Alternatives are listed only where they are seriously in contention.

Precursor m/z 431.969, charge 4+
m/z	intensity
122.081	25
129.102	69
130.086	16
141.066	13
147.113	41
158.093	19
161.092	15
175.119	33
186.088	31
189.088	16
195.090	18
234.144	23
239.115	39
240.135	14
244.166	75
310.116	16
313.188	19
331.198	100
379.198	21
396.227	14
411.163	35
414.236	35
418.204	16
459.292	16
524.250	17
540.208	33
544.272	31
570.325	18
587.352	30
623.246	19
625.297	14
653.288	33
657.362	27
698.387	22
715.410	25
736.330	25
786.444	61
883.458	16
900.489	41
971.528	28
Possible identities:
1. ITHGDETANAQQKPSK (confident, 99%)
Mods: none
Molecular formula: C71H117N23O27
Share of listed intensity explained: 65%
Bond coverage: 11 of 15
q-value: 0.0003
Source protein: Transcriptional regulatory protein DOT6 (DOT6, P40059)
Protein positions: 140-155
Organism: Saccharomyces cerevisiae
Observed mass: 1723.847 Da
Residues whose order the peaks leave open: I1-D5
Fragment ions: 147.113 [y1+] | 234.144 [y2+] | 331.198 [y3+] | 459.292 [y4+] | 587.352 [y5+] | 715.410 [y6+] | 786.444 [y7+] | 900.489 [y8+] | 971.528 [y9+] | 524.250 [b5+] | 653.288 [b6+] | 129.102 [y1-H2O+] | 130.086 [y1-NH3+] | 313.188 [y3-H2O+] | 570.325 [y5-NH3+] | 698.387 [y6-NH3+] | 883.458 [y8-NH3+] | 736.330 [b7-H2O+] | 625.297 [a6+] | 158.093 [int(AN-CO)] | 186.088 [int(AN)] | 239.115 [int(TH)] | 310.116 [int(HGD)] | 411.163 [int(THGD)]

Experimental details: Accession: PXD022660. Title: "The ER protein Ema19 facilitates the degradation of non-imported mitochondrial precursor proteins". Organisms in this study: Chlamydomonas reinhardtii and Saccharomyces cerevisiae. Sample details: material: cell lysate; medium: full medium with 2% glucose; extract: GFP-Trap co-immunoprecipitation, on-bead tryptic digest. The protease here was trypsin. MS used: Q Exactive HF. Fragment m/z values are singly charged equivalents where a charge could be assigned, and as recorded otherwise.